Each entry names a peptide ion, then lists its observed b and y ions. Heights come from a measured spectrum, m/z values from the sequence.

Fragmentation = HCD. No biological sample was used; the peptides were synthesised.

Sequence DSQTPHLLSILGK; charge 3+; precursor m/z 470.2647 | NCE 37
147.113 = 38 "y1", 203.066 = 22 "b2", 204.134 = 100 "y2", 317.218 = 60 "y3", 430.302 = 11 "y4", 440.784 = 45 "y8++", 489.311 = 25 "y9++", 517.334 = 39 "y5",
630.419 = 50 "y6", 743.503 = 42 "y7", 880.561 = 18 "y8", 977.614 = 14 "y9"

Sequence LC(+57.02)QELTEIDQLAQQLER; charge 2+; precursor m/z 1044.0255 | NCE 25
175.119 = 32 "y1", 274.122 = 35 "b2", 304.162 = 37 "y2", 402.181 = 29 "b3", 417.246 = 41 "y3", 531.223 = 77 "b4", 545.304 = 54 "y4", 644.307 = 45 "b5",
673.363 = 63 "y5", 744.400 = 90 "y6", 745.355 = 12 "b6", 778.918 = 1 "y13++", 843.439 = 1 "y14++", 857.484 = 36 "y7", 874.398 = 33 "b7", 907.468 = 17 "y15++",
985.543 = 32 "y8", 987.482 = 29 "b8", 987.483 = 29 "y16++", 1100.569 = 100 "y9", 1102.509 = 6 "b9", 1213.654 = 53 "y10", 1230.567 = 11 "b10", 1342.696 = 44 "y11",
1414.688 = 7 "b12", 1443.744 = 63 "y12", 1542.747 = 4 "b13", 1556.828 = 21 "y13", 1670.805 = 4 "b14", 1685.870 = 11 "y14", 1783.890 = 2 "b15", 1813.929 = 5 "y15",
1912.932 = 1 "b16"

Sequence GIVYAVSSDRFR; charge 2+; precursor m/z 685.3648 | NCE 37
171.113 = 100 "b2", 175.119 = 33 "y1", 270.181 = 88 "b3", 322.187 = 30 "y2", 384.193 = 8 "y6++", 433.245 = 13 "b4", 433.728 = 8 "y7++", 469.246 = 16 "y8++",
478.288 = 57 "y3", 504.282 = 15 "b5", 550.778 = 45 "y9++", 600.312 = 41 "y10++", 603.350 = 4 "b6", 656.854 = 4 "y11++", 680.347 = 5 "y5", 767.379 = 17 "y6",
866.448 = 13 "y7", 892.441 = 1 "b9", 937.485 = 15 "y8", 1048.542 = 6 "b10", 1100.548 = 15 "y9", 1195.611 = 2 "b11", 1199.617 = 3 "y10"

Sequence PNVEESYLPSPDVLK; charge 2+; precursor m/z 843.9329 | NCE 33
147.113 = 10 "y1", 212.103 = 96 "b2", 260.197 = 11 "y2", 311.171 = 41 "b3", 359.265 = 8 "y3", 440.214 = 21 "b4", 569.257 = 14 "b5", 571.345 = 42 "y5",
656.289 = 7 "b6", 658.377 = 8 "y6", 755.430 = 100 "y7", 819.352 = 5 "b7", 868.514 = 26 "y8", 932.436 = 6 "b8", 1031.577 = 14 "y9", 1118.609 = 18 "y10",
1247.652 = 16 "y11", 1376.694 = 16 "y12", 1475.763 = 13 "y13", 1589.806 = 3 "y14"

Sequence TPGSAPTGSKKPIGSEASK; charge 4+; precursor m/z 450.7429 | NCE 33
147.113 = 38 "y1", 199.108 = 37 "b2", 234.145 = 18 "y2", 305.182 = 18 "y3", 394.711 = 47 "y8++", 396.891 = 16 "y12+++", 414.198 = 34 "b5", 434.225 = 12 "y4",
456.249 = 13 "b15+++", 462.924 = 95 "y14+++", 486.603 = 29 "y15+++", 534.621 = 21 "y17+++", 566.972 = 20 "y18+++", 578.278 = 67 "y6", 594.833 = 64 "y12++", 645.357 = 62 "y13++",
693.883 = 100 "y14++", 788.415 = 89 "y8", 916.510 = 21 "y9"

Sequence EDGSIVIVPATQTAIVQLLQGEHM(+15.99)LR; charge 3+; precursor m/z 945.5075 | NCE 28
175.119 = 9 "y1", 389.130 = 3 "b4", 502.214 = 7 "b5", 601.283 = 8 "b6", 714.367 = 4 "b7", 758.361 = 7 "y6", 813.435 = 3 "b8", 886.420 = 7 "y7",
927.499 = 4 "y16++", 999.504 = 7 "y8", 1011.544 = 100 "y18++", 1061.078 = 34 "y19++", 1117.620 = 24 "y20++", 1167.154 = 20 "y21++", 1240.647 = 9 "y10", 1339.715 = 8 "y11"